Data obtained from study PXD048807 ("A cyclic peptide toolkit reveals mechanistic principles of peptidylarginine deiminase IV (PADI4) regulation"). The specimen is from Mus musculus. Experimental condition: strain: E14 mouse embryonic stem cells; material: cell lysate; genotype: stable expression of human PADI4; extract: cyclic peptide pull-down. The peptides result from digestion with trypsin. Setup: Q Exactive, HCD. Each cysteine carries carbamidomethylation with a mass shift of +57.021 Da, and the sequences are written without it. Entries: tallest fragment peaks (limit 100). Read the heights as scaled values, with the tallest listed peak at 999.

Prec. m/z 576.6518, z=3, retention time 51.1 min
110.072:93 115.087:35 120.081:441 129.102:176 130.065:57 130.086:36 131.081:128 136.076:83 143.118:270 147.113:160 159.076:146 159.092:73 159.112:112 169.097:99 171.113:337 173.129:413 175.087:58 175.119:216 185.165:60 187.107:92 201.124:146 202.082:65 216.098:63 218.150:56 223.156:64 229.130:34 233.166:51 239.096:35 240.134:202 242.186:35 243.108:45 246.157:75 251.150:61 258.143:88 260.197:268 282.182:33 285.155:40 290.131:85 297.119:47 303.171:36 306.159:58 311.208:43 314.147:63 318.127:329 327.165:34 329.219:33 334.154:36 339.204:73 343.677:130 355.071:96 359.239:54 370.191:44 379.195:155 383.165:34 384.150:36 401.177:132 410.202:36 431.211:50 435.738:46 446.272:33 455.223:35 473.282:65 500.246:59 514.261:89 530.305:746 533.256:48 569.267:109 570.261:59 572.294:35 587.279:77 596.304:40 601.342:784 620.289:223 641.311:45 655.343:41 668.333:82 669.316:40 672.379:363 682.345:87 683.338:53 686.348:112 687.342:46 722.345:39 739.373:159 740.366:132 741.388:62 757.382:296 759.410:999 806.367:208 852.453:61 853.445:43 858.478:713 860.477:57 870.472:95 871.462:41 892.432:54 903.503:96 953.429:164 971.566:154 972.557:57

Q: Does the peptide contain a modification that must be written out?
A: No, there is none to report.

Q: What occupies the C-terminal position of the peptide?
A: It is arginine (R).

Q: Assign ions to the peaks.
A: 175.119 y1; 246.157 y2; 359.239 y3; 473.282 y4; 530.305 y5; 601.342 y6; 672.379 y7; 759.410 y8; 858.478 y9; 971.566 y10; 171.113 b2; 258.143 b3; 686.348 b7; 757.382 b8; 870.472 b9; 229.130 y2-NH3; 240.134 b3-H2O; 339.204 b4-H2O; 668.333 b7-H2O; 669.316 b7-NH3; 739.373 b8-H2O; 740.366 b8-NH3; 852.453 b9-H2O; 853.445 b9-NH3; 143.118 a2; 131.081 int(AS-CO); 159.076 int(AS); 159.112 int(SV-CO); 169.097 int(SV-H2O); 187.107 int(SV); 216.098 int(SQ); 243.108 int(QN); 285.155 int(GNI); 314.147 int(QNA); 401.177 int(SQNA)

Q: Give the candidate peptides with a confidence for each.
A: VASVSQNAIVSAAGNIAR
ID confidence: 99%